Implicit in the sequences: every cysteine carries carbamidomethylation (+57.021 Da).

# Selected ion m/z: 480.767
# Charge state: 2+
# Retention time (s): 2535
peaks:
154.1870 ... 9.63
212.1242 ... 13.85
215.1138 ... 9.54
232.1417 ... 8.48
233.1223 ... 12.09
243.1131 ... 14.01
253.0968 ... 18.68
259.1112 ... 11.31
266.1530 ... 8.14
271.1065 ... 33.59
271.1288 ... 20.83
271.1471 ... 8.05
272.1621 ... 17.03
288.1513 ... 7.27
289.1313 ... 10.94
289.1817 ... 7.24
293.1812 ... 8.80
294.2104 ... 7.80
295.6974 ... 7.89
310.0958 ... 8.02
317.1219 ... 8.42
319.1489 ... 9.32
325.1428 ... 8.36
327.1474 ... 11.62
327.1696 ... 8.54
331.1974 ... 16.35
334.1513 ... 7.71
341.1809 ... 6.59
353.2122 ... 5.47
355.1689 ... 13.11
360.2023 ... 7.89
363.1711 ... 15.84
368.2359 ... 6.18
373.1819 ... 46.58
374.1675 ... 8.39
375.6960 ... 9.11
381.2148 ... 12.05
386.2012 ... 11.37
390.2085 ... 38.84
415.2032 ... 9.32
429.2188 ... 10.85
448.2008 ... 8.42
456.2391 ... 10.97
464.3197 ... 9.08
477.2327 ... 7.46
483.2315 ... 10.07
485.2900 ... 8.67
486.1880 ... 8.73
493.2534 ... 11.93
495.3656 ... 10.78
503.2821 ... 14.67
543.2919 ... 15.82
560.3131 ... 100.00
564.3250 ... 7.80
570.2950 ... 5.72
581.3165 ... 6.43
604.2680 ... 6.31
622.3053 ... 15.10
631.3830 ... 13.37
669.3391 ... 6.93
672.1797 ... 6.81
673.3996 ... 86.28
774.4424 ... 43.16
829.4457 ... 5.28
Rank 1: WTLGLTGGR
P(correct): 99%
Competing matches: none close
Modifications: none | Chemical formula: C43H69N13O12 | Calculated mass: 959.5189 Da | Cleavages seen: 5 of 8 | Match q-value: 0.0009 | Protein's organism: Arabidopsis thaliana | Precursor neutral mass: 959.519 Da
Peak labels:
y2: 232.1417
y4: 390.2085
y6: 560.3131
y7: 673.3996
y8: 774.4424
y2-NH3: 215.1138
y4-NH3: 373.1819
y5-H2O: 485.2900
y6-NH3: 543.2919
TLG internal: 272.1621

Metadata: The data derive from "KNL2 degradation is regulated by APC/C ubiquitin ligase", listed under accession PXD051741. Source species: Arabidopsis thaliana. The sample: extract: IgG bead affinity purification, in-gel tryptic digest. Protease: trypsin. The data come from maXis.